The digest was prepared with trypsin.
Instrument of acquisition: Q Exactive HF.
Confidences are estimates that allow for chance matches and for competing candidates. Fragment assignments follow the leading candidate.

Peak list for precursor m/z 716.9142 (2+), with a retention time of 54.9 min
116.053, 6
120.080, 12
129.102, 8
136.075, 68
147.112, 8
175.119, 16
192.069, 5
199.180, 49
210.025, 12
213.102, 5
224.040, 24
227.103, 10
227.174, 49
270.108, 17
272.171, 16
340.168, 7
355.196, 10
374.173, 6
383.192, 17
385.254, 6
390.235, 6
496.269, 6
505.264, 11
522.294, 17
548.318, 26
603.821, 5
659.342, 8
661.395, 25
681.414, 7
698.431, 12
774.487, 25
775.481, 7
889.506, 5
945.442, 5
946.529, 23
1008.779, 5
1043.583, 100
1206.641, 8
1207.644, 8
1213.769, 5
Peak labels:
175.119 → y1 +R
272.171 → y2 +P
385.254 → y3 +I
548.318 → y4 +Y
661.395 → y5 +L
774.487 → y6 +I
889.506 → y7 +D
946.529 → y8 +G
1043.583 → y9 +P
522.294 → y9²⁺
1206.641 → y10 +Y
603.821 → y10²⁺
227.174 → b2 +LL
390.235 → b3 +Y
659.342 → b6 +PGD
199.180 → a2
270.108 → int PGD
383.192 → int PGDI
505.264 → int DILY
136.075 → immonium Y
1207.644 → y10+i
Match: LLYPGDILYIPR
ID confidence: near certain
Modified residues: none | Formula: C70H109N15O17 | Precursor mass error: +0.9 ppm | Share of listed intensity explained: 76% | Bond coverage: 10 of 11 | Precursor neutral mass: 1431.814 Da